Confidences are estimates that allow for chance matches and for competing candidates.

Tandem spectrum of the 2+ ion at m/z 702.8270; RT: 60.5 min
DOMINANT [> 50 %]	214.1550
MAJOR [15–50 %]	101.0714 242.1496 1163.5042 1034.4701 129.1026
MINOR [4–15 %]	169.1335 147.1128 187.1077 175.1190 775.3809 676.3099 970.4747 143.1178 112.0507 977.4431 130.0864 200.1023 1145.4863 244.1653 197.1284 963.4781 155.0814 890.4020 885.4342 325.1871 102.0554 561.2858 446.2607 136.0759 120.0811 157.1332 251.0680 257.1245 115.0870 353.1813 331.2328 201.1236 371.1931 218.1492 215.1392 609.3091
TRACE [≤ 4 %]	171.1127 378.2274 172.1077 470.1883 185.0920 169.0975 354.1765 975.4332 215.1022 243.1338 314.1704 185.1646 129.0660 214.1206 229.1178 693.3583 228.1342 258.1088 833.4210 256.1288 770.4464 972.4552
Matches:
#1 [+57.0215]-ALEGSDVDDDLAK [0.75]
Neutral mass: 1403.639 Da
Ions assigned: 101.0714 = a1+, 102.0554 = Imm-E, 129.0660 = b1+, 129.1026 = y1-H2O+, 130.0864 = y1-NH3+, 147.1128 = y1+, 187.1077 = int. DV-CO, 201.1236 = y2-NH3+, 214.1550 = a2+, 215.1022 = int. DV, 215.1392 = int. LE-CO, 218.1492 = y2+, 229.1178 = int. DL, 242.1496 = b2+, 243.1338 = int. LE, 331.2328 = y3+, 353.1813 = b3-H2O+, 371.1931 = b3+, 446.2607 = y4+, 561.2858 = y5+, 676.3099 = y6+, 775.3809 = y7+, 890.4020 = y8+, 977.4431 = y9+, 1034.4701 = y10+, 1145.4863 = y11-H2O+, 1163.5042 = y11+

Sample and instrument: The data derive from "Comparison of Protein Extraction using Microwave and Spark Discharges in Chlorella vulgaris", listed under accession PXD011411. Derived from Chlorella vulgaris. Experimental condition: material: whole cells; treatment: spark discharge; extract: pellet; time: directly processed. Digestion of the proteins employed trypsin. Run on Q Exactive, fragmented with HCD.